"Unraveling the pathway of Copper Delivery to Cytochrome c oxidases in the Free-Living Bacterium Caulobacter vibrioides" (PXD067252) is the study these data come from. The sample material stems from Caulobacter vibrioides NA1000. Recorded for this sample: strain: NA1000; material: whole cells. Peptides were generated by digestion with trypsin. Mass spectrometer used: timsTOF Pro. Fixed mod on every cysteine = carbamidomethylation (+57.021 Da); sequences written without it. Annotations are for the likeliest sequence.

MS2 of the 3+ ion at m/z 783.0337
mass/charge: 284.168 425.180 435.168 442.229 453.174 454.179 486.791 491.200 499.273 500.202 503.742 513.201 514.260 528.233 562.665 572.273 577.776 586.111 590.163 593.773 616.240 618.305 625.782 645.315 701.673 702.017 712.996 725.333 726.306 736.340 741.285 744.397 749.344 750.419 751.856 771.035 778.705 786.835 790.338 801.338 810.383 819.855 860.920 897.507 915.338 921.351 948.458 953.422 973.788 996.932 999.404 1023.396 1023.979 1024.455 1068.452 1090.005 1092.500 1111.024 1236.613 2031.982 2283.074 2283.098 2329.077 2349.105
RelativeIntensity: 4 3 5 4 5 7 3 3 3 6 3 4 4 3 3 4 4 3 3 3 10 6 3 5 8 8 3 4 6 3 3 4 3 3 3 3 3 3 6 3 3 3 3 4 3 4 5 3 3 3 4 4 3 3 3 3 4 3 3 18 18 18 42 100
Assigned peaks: [(284.168, "y2 +HK"), (618.305, "y12++"), (2031.982, "y18"), (701.673, "y19+++ +A"), (453.174, "b4"), (616.240, "b5 +Y"), (999.404, "b8 +VM(+15.99)H"), (500.202, "b8++"), (726.306, "b12++"), (790.338, "b13++ +Q"), (953.422, "b17++"), (996.932, "b18++ +S"), (750.419, "y8-H2O"), (435.168, "b4-H2O"), (491.200, "b8-H2O++"), (1092.500, "b20-NH3++"), (425.180, "a4")]
Best candidate: EDAHYVM(+15.99)HLHSDQGVAVSAHK
Confidence in the match: near certain, 99%
Calculated mass: 2346.0811 Da
Mass error: -0.8 ppm
Intensity explained: 22%
Cleavages seen: 11 of 20
Protein: Putative aldolase class 2 protein CC_1201 (CC_1201, Q9A8Z4)
Residues: 107-127
Organism: Caulobacter vibrioides
Observed mass: 2346.079 Da